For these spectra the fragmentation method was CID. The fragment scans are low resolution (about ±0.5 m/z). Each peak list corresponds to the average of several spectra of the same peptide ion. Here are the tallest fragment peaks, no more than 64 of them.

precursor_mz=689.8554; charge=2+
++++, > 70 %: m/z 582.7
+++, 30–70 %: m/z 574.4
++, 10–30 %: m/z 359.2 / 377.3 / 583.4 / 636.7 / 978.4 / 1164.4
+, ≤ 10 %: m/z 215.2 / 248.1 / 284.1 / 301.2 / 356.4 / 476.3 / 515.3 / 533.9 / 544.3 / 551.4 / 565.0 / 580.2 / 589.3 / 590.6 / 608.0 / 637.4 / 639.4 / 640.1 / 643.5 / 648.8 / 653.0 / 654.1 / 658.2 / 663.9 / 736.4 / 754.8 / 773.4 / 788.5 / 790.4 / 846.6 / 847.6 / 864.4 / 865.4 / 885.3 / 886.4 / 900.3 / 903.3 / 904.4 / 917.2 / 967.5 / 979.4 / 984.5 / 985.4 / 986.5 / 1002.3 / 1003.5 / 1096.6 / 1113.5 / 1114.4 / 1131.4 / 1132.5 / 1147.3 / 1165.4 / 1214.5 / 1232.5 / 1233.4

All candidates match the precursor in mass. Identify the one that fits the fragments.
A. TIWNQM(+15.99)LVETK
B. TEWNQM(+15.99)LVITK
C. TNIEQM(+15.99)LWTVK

TIWNQM(+15.99)LVETK, listed as A.

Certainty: firm, 99%
Peak identities: y2 +TK (248.1), y3 +E (377.3), y4 +V (476.3), y5 +L (589.3), y6 +M(+15.99) (736.4), y7 +Q (864.4), y8 +N (978.4), y9 +W (1164.4), y9²⁺ (582.7), y10²⁺ +I (639.4), b5 (643.5), b7 +M(+15.99)L (903.3), b8 +V (1002.3), b9 +E (1131.4), b10 +T (1232.5), y3-H2O (359.2), b6-NH3 (773.4), b7-NH3 (886.4), b8-H2O (984.5), b8-NH3 (985.4), b9-H2O (1113.5), b9-NH3 (1114.4), y7 iso1 (865.4), b7 iso1 (904.4), y8 iso1 (979.4), b8-NH3 iso1 (986.5), b9 iso1 (1132.5), y9 iso1 (1165.4), b10 iso1 (1233.4)